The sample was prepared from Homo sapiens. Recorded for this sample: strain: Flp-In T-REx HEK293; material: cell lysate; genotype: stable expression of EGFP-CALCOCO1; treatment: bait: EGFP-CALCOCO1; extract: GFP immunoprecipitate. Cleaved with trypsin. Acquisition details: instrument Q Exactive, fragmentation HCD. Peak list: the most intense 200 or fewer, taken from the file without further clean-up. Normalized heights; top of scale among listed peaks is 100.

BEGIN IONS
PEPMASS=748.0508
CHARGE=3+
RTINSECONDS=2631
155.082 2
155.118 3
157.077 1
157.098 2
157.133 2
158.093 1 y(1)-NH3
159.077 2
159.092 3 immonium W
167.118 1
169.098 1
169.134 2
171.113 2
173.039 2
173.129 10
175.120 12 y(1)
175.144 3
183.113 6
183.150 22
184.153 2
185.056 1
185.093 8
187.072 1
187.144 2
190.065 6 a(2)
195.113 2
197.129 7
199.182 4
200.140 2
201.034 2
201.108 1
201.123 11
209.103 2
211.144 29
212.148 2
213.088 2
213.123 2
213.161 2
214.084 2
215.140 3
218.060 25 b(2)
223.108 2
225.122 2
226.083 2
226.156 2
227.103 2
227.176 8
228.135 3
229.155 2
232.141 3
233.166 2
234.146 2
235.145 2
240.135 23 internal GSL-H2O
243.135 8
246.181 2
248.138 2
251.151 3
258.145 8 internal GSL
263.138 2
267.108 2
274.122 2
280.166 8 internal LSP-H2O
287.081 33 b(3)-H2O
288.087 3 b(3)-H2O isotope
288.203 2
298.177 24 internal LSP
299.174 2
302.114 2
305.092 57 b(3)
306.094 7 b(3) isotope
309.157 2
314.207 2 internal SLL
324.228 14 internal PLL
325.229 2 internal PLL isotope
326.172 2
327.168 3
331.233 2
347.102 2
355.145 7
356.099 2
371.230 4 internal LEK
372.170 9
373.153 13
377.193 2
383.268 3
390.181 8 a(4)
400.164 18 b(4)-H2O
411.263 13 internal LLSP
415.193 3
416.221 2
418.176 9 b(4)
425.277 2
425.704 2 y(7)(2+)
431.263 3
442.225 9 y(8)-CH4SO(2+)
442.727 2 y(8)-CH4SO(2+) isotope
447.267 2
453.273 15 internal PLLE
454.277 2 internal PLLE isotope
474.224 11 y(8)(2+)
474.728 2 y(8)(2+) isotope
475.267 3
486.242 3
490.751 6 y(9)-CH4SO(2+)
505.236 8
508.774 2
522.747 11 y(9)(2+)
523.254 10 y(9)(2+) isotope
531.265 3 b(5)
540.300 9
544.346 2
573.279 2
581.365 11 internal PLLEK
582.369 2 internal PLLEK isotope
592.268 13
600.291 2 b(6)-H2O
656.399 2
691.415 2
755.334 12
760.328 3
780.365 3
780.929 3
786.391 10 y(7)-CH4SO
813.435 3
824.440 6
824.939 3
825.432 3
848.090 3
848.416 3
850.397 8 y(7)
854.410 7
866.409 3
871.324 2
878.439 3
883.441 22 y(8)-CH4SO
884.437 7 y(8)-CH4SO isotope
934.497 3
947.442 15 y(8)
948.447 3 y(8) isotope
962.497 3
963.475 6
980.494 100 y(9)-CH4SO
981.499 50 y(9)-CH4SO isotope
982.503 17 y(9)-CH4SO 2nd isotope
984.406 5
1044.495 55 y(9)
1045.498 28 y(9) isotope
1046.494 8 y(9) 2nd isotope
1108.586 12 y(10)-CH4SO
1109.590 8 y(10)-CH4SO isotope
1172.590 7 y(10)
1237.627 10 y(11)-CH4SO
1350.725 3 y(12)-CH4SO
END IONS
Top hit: C[Carbamidomethyl]GSLLSPLLEKPPPSWSAM[Oxidation]R
Certainty: 90%
Calculated monoisotopic mass: 2241.1286 Da | Precursor mass error: +0.9 ppm | Share of listed intensity explained: 66% | Residues whose order the peaks leave open: C1-G2, S6-E10, P14-M19